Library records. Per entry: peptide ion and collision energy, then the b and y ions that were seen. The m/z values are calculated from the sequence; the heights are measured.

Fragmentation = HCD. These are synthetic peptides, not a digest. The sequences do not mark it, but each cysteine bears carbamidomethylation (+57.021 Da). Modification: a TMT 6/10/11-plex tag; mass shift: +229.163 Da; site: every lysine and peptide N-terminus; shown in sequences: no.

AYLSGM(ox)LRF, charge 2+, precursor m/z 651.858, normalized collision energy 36
[166.086, 11](y(1)) [301.207, 81](b(1)) [322.187, 10](y(2))
[435.271, 28](y(3)) [464.271, 65](b(2)) [569.318, 15](b(8)(2+))
[577.355, 65](b(3)) [639.328, 5](y(5)) [664.387, 45](b(4))
[721.408, 100](b(5)) [726.360, 10](y(6)) [839.444, 8](y(7))
[868.444, 35](b(6)) [981.528, 10](b(7)) [1002.508, 10](y(8))

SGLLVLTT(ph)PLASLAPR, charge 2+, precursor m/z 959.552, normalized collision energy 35
[175.119, 5](y(1)) [272.172, 10](y(2)) [317.202, 9](b(1))
[343.209, 8](y(3)) [374.224, 8](b(2)) [456.293, 3](y(4))
[487.308, 28](b(3)) [543.325, 12](y(5)) [600.392, 41](b(4))
[614.362, 7](y(6)) [699.460, 52](b(5)) [812.544, 31](b(6))
[824.499, 100](y(8)) [913.592, 10](b(7)) [1106.561, 2](y(10))
[1219.645, 4](y(11)) [1304.743, 2](b(10)) [1318.713, 3](y(12))

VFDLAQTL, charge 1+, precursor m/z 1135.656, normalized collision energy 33
[329.239, 30](b(1)) [361.208, 1](y(3)) [476.307, 15](b(2))
[591.334, 100](b(3)) [704.418, 43](b(4)) [775.455, 42](b(5))
[903.514, 26](b(6)) [1004.561, 8](b(7))